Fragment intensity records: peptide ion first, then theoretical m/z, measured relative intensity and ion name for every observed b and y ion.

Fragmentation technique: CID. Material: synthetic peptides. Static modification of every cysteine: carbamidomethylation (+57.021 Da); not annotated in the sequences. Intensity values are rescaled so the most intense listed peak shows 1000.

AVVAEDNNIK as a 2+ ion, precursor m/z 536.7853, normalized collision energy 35
- [171.113, 125] "b2"
- [260.197, 23] "y2"
- [270.181, 200] "b3"
- [341.218, 134] "b4"
- [366.680, 5] "y6²⁺"
- [374.240, 19] "y3"
- [402.198, 5] "y7²⁺"
- [451.733, 1000] "y8²⁺"
- [470.261, 110] "b5"
- [488.283, 44] "y4"
- [501.267, 26] "y9²⁺"
- [585.288, 32] "b6"
- [603.310, 212] "y5"
- [699.331, 10] "b7"
- [732.352, 389] "y6"
- [803.389, 637] "y7"
- [813.374, 23] "b8"
- [902.458, 496] "y8"
- [926.458, 112] "b9"
- [1001.526, 1] "y9"

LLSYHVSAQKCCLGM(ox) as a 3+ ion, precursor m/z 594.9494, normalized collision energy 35
- [223.075, 43] "y2"
- [227.175, 68] "b2"
- [314.207, 32] "b3"
- [336.159, 19] "y3"
- [357.203, 25] "b6²⁺"
- [392.661, 31] "y6²⁺"
- [436.237, 28] "b8²⁺"
- [456.690, 37] "y7²⁺"
- [477.271, 31] "b4"
- [492.209, 72] "y8²⁺"
- [496.189, 78] "y4"
- [500.267, 48] "b9²⁺"
- [535.725, 157] "y9²⁺"
- [564.314, 275] "b10²⁺"
- [614.330, 30] "b5"
- [644.329, 25] "b11²⁺"
- [653.789, 18] "y11²⁺"
- [656.220, 151] "y5"
- [713.398, 39] "b6"
- [724.345, 70] "b12²⁺"
- [735.320, 54] "y12²⁺"
- [778.836, 1000] "y13²⁺"
- [780.887, 351] "b13²⁺"
- [784.315, 66] "y6"
- [800.430, 49] "b7"
- [809.397, 147] "b14²⁺"
- [871.467, 25] "b8"
- [912.374, 24] "y7"
- [983.411, 10] "y8"
- [999.526, 30] "b9"
- [1070.443, 9] "y9"
- [1169.511, 8] "y10"
- [1287.651, 2] "b11"

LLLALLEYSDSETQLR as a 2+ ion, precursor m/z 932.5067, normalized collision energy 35
- [288.203, 120] "y2"
- [340.259, 23] "b3"
- [411.297, 157] "b4"
- [416.262, 141] "y3"
- [468.225, 1] "y8²⁺"
- [517.309, 487] "y4"
- [524.381, 289] "b5"
- [614.278, 13] "y10²⁺"
- [637.465, 273] "b6"
- [646.352, 265] "y5"
- [670.820, 5] "y11²⁺"
- [727.362, 16] "y12²⁺"
- [733.384, 607] "y6"
- [762.881, 21] "y13²⁺"
- [766.507, 409] "b7"
- [819.423, 94] "y14²⁺"
- [848.411, 713] "y7"
- [875.965, 17] "y15²⁺"
- [929.571, 4] "b8"
- [935.443, 10] "y8"
- [1016.603, 283] "b9"
- [1098.506, 1000] "y9"
- [1131.630, 205] "b10"
- [1218.662, 165] "b11"
- [1227.549, 772] "y10"
- [1340.633, 436] "y11"
- [1347.704, 183] "b12"
- [1448.752, 100] "b13"
- [1453.717, 112] "y12"
- [1524.754, 48] "y13"
- [1576.810, 145] "b14"
- [1637.838, 7] "y14"
- [1689.895, 136] "b15"

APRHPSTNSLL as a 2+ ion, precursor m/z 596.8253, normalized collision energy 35
- [169.097, 2] "b2"
- [245.186, 10] "y2"
- [280.159, 3] "b5²⁺"
- [323.675, 10] "b6²⁺"
- [325.198, 73] "b3"
- [332.218, 12] "y3"
- [374.198, 15] "b7²⁺"
- [431.220, 151] "b8²⁺"
- [446.261, 15] "y4"
- [462.257, 691] "b4"
- [474.736, 323] "b9²⁺"
- [531.278, 1000] "b10²⁺"
- [547.309, 36] "y5"
- [559.310, 26] "b5"
- [561.307, 111] "y10²⁺"
- [634.341, 20] "y6"
- [646.342, 70] "b6"
- [731.393, 700] "y7"
- [747.390, 25] "b7"
- [861.433, 38] "b8"
- [868.452, 75] "y8"
- [1024.553, 13] "y9"
- [1061.549, 8] "b10"

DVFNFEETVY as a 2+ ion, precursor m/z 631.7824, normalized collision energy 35
- [182.081, 171] "y1"
- [215.103, 44] "b2"
- [281.150, 46] "y2"
- [362.171, 44] "b3"
- [382.197, 47] "y3"
- [476.214, 92] "b4"
- [511.240, 329] "y4"
- [623.282, 875] "b5"
- [640.282, 70] "y5"
- [752.325, 611] "b6"
- [787.351, 45] "y6"
- [881.368, 91] "b7"
- [901.394, 54] "y7"
- [982.415, 118] "b8"
- [1048.462, 34] "y8"
- [1081.484, 1000] "b9"

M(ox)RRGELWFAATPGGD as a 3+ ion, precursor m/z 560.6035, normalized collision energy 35
- [191.066, 10] "y2"
- [248.088, 9] "y3"
- [259.137, 1] "b4²⁺"
- [304.144, 3] "b2"
- [323.658, 1] "b5²⁺"
- [345.140, 547] "y4"
- [380.200, 4] "b6²⁺"
- [446.188, 123] "y5"
- [460.245, 8] "b3"
- [517.225, 28] "y6"
- [517.266, 28] "b4"
- [546.774, 52] "b8²⁺"
- [582.293, 43] "b9²⁺"
- [588.262, 11] "y7"
- [617.811, 189] "b10²⁺"
- [646.309, 13] "b5"
- [668.335, 1000] "b11²⁺"
- [716.861, 13] "b12²⁺"
- [735.331, 7] "y8"
- [745.372, 96] "b13²⁺"
- [759.393, 4] "b6"
- [766.884, 7] "y14²⁺"
- [773.883, 215] "b14²⁺"
- [921.410, 3] "y9"
- [945.472, 1] "b7"
- [1034.494, 1] "y10"
- [1376.659, 1] "y13"

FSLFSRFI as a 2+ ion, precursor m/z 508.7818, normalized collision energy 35
- [235.108, 287] "b2"
- [279.170, 106] "y2"
- [335.190, 2] "y5²⁺"
- [348.192, 110] "b3"
- [369.700, 19] "b6²⁺"
- [391.732, 290] "y6²⁺"
- [435.248, 157] "y7²⁺"
- [435.271, 157] "y3"
- [443.235, 171] "b7²⁺"
- [495.260, 171] "b4"
- [522.303, 610] "y4"
- [582.292, 22] "b5"
- [669.372, 1000] "y5"
- [738.393, 188] "b6"
- [782.456, 767] "y6"
- [869.488, 97] "y7"
- [885.462, 191] "b7"

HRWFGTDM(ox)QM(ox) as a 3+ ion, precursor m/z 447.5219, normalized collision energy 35
- [147.587, 11] "b2²⁺"
- [166.053, 336] "y1"
- [294.112, 161] "y2"
- [294.167, 161] "b2"
- [314.161, 4] "b4²⁺"
- [393.196, 78] "b6²⁺"
- [441.147, 245] "y3"
- [450.709, 16] "b7²⁺"
- [480.247, 79] "b3"
- [524.227, 241] "b8²⁺"
- [556.174, 878] "y4"
- [588.256, 1000] "b9²⁺"
- [602.250, 7] "y9²⁺"
- [627.315, 26] "b4"
- [657.222, 6] "y5"
- [684.336, 8] "b5"
- [714.243, 2] "y6"
- [900.411, 8] "b7"
- [1047.391, 2] "y8"
- [1047.447, 2] "b8"

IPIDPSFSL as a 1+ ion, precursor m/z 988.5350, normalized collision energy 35
- [324.228, 9] "b3"
- [366.202, 37] "y3"
- [439.255, 289] "b4"
- [453.234, 16] "y4"
- [536.308, 20] "b5"
- [550.287, 1000] "y5"
- [623.340, 103] "b6"
- [665.314, 279] "y6"
- [770.408, 385] "b7"
- [778.398, 18] "y7"
- [857.440, 252] "b8"
- [875.451, 519] "y8"

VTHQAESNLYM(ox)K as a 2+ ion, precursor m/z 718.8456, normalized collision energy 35
- [294.148, 48] "y2"
- [333.664, 7] "b6²⁺"
- [338.182, 75] "b3"
- [377.180, 5] "b7²⁺"
- [386.189, 2] "y6²⁺"
- [434.201, 3] "b8²⁺"
- [457.212, 85] "y3"
- [466.241, 129] "b4"
- [486.229, 2] "y8²⁺"
- [490.743, 7] "b9²⁺"
- [537.278, 103] "b5"
- [550.258, 23] "y9²⁺"
- [570.296, 37] "y4"
- [572.275, 6] "b10²⁺"
- [618.788, 1000] "y10²⁺"
- [645.793, 32] "b11²⁺"
- [666.321, 111] "b6"
- [669.311, 186] "y11²⁺"
- [684.339, 52] "y5"
- [753.353, 27] "b7"
- [771.371, 134] "y6"
- [867.396, 29] "b8"
- [900.413, 196] "y7"
- [971.450, 346] "y8"
- [980.480, 117] "b9"
- [1099.509, 148] "y9"
- [1143.543, 79] "b10"
- [1236.568, 18] "y10"
- [1290.578, 39] "b11"

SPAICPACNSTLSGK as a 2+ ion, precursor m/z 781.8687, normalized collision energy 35
- [256.129, 93] "b3"
- [291.166, 39] "y3"
- [353.690, 1] "y7²⁺"
- [369.213, 94] "b4"
- [404.250, 18] "y4"
- [469.224, 1] "y9²⁺"
- [505.298, 12] "y5"
- [517.750, 10] "y10²⁺"
- [529.244, 197] "b5"
- [592.330, 24] "y6"
- [597.766, 152] "y11²⁺"
- [626.297, 9] "b6"
- [654.308, 34] "y12²⁺"
- [689.826, 33] "y13²⁺"
- [697.334, 37] "b7"
- [706.373, 34] "y7"
- [738.353, 50] "y14²⁺"
- [857.364, 14] "b8"
- [866.404, 58] "y8"
- [937.441, 40] "y9"
- [971.407, 14] "b9"
- [1034.494, 1000] "y10"
- [1058.439, 10] "b10"
- [1159.487, 16] "b11"
- [1194.524, 777] "y11"
- [1272.571, 43] "b12"
- [1307.608, 58] "y12"
- [1359.603, 20] "b13"
- [1378.645, 39] "y13"

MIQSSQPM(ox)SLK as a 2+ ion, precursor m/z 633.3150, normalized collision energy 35
- [245.132, 135] "b2"
- [260.197, 16] "y2"
- [296.162, 3] "y5²⁺"
- [347.229, 78] "y3"
- [360.191, 1] "y6²⁺"
- [373.190, 274] "b3"
- [403.707, 5] "y7²⁺"
- [447.223, 2] "y8²⁺"
- [460.222, 112] "b4"
- [494.264, 47] "y4"
- [511.253, 705] "y9²⁺"
- [547.254, 124] "b5"
- [567.795, 97] "y10²⁺"
- [591.317, 1000] "y5"
- [675.313, 361] "b6"
- [719.376, 294] "y6"
- [772.366, 8] "b7"
- [806.408, 306] "y7"
- [893.440, 776] "y8"
- [919.401, 61] "b8"
- [1006.433, 30] "b9"
- [1021.498, 390] "y9"
- [1119.517, 129] "b10"
- [1134.582, 11] "y10"

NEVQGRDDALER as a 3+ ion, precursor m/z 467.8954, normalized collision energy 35
- [152.584, 1] "y2²⁺"
- [175.119, 10] "y1"
- [209.126, 7] "y3²⁺"
- [244.093, 153] "b2"
- [302.158, 2] "y5²⁺"
- [304.162, 17] "y2"
- [343.161, 104] "b3"
- [359.672, 1] "y6²⁺"
- [400.188, 5] "b7²⁺"
- [417.246, 28] "y3"
- [437.723, 12] "y7²⁺"
- [466.233, 1] "y8²⁺"
- [471.220, 2] "b4"
- [488.283, 31] "y4"
- [493.220, 12] "b9²⁺"
- [528.241, 2] "b5"
- [530.263, 478] "y9²⁺"
- [549.762, 3] "b10²⁺"
- [579.797, 1000] "y10²⁺"
- [603.310, 12] "y5"
- [614.284, 3] "b11²⁺"
- [644.318, 33] "y11²⁺"
- [684.342, 2] "b6"
- [718.337, 16] "y6"
- [799.369, 1] "b7"
- [874.438, 1] "y7"
- [914.396, 1] "b8"
- [985.433, 1] "b9"
- [1098.517, 1] "b10"

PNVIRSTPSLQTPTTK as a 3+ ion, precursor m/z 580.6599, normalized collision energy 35
- [175.108, 1] "y3²⁺"
- [212.103, 175] "b2"
- [223.634, 3] "y4²⁺"
- [248.160, 12] "y2"
- [274.158, 5] "y5²⁺"
- [290.682, 19] "b5²⁺"
- [311.171, 109] "b3"
- [334.198, 11] "b6²⁺"
- [338.187, 18] "y6²⁺"
- [349.208, 14] "y3"
- [384.722, 197] "b7²⁺"
- [394.729, 26] "y7²⁺"
- [424.255, 51] "b4"
- [433.248, 38] "b8²⁺"
- [438.245, 9] "y8²⁺"
- [446.261, 157] "y4"
- [476.764, 127] "b9²⁺"
- [486.772, 593] "y9²⁺"
- [533.306, 115] "b10²⁺"
- [537.295, 18] "y10²⁺"
- [547.309, 281] "y5"
- [580.357, 2] "b5"
- [597.336, 106] "b11²⁺"
- [647.859, 100] "b12²⁺"
- [658.862, 159] "y12²⁺"
- [667.389, 11] "b6"
- [675.367, 340] "y6"
- [696.386, 7] "b13²⁺"
- [715.404, 628] "y13²⁺"
- [746.910, 25] "b14²⁺"
- [764.938, 1000] "y14²⁺"
- [768.436, 351] "b7"
- [788.451, 167] "y7"
- [797.433, 48] "b15²⁺"
- [821.960, 714] "y15²⁺"
- [865.489, 3] "b8"
- [875.483, 101] "y8"
- [952.521, 67] "b9"
- [972.536, 255] "y9"
- [1065.605, 38] "b10"
- [1073.584, 6] "y10"
- [1160.616, 9] "y11"
- [1193.664, 3] "b11"
- [1294.711, 4] "b12"